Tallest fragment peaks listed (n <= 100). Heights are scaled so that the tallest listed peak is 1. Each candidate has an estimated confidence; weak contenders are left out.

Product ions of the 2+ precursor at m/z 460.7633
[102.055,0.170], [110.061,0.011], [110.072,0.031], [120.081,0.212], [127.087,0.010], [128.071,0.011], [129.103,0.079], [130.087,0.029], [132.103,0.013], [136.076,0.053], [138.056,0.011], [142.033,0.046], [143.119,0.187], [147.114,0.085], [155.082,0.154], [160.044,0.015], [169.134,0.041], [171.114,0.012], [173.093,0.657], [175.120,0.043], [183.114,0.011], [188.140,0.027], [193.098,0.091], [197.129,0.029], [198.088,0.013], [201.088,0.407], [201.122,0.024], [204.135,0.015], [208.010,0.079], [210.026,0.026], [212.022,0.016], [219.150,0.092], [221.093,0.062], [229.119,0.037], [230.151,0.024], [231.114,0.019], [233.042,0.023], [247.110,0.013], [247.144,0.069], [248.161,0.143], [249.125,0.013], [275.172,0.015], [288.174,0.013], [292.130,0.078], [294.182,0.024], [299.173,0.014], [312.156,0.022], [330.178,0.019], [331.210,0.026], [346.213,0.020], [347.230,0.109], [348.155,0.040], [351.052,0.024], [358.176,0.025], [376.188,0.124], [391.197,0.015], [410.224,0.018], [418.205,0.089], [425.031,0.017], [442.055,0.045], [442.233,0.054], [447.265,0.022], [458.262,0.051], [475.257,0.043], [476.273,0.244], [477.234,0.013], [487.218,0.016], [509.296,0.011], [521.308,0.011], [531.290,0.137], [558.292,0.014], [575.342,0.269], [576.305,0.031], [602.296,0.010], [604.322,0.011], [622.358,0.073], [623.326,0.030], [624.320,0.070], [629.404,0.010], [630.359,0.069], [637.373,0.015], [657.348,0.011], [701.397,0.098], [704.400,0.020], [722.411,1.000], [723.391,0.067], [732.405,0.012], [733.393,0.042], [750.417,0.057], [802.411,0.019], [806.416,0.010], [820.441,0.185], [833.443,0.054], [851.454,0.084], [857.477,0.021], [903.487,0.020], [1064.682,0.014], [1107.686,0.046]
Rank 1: [Carbamidomethyl]-LQTQVFK
Estimated confidence: 40%
Competing matches: none found
Precursor neutral mass: 919.512 Da
What each peak is:
  120.081 Imm-F
  129.103 y1-H2O+
  130.087 y1-NH3+
  143.119 a1+
  147.114 y1+
  171.114 b1+
  294.182 y2+
  299.173 b2+
  521.308 y4+
  622.358 y5+
  732.405 y6-H2O+
  733.393 y6-NH3+
  750.417 y6+

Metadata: Taxonomy: Homo sapiens. Digestion: trypsin. For these measurements the instrument was Orbitrap Exploris 480. These are deconvoluted peaks, so an ion of higher charge, the precursor included, can appear at its 1+ m/z.